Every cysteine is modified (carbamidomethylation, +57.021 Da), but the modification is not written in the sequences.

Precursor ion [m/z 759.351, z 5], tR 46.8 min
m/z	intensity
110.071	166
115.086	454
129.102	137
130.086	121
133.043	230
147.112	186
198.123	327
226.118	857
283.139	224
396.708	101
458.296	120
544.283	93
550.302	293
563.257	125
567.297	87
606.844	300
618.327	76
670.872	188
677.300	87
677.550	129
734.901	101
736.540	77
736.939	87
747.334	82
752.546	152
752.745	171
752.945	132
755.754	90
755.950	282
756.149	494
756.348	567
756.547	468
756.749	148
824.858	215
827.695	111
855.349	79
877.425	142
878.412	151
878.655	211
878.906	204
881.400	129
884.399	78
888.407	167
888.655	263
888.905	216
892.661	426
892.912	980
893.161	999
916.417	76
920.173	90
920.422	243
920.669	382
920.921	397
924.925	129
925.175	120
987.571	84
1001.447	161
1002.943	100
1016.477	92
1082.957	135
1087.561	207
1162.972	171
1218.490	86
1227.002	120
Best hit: PQGPQQRPPLLQQCCNELHQEEPLCVCPTLK and a potassium ion in place of a proton (+37.956 Da), position not fixed by the fragments, probability 0.90
Neutral mass: 3791.719 Da
Explained peaks: 147.11 y1, 458.30 y4, 618.33 y5, 877.43 y7, 1087.56 y9, 544.28 y9++, 824.86 y13++, 881.40 y14++, 1002.94 y16++, 1082.96 y17++, 1162.97 y18++, 1227.00 y19++, 226.12 b2, 283.14 b3, 396.71 b7++, 550.30 b10++, 606.84 b11++, 670.87 b12++, 734.90 b13++, 1016.48 b17++, 129.10 y1-H2O, 130.09 y1-NH3, 747.33 y12-H2O++, 1218.49 y19-NH3++, 198.12 a2, 755.75 prec-H2O^5, 755.95 prec-NH3^5, 110.07 immonium H, 133.04 immonium C(cam), 756.15 prec-NH3^5 13C, 756.35 prec-NH3^5 13C2, 756.55 prec-NH3^5 13C3

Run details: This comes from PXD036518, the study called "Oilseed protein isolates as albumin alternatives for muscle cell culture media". Sample details: organism: Brassica napus; material: rapeseed protein isolate; extract: alkaline extraction, acid precipitation, soluble at pH 7.2, ultrafiltration 3 kDa. The digestion used trypsin. Peptides were fragmented with HCD and the spectra were recorded on Orbitrap Exploris 480.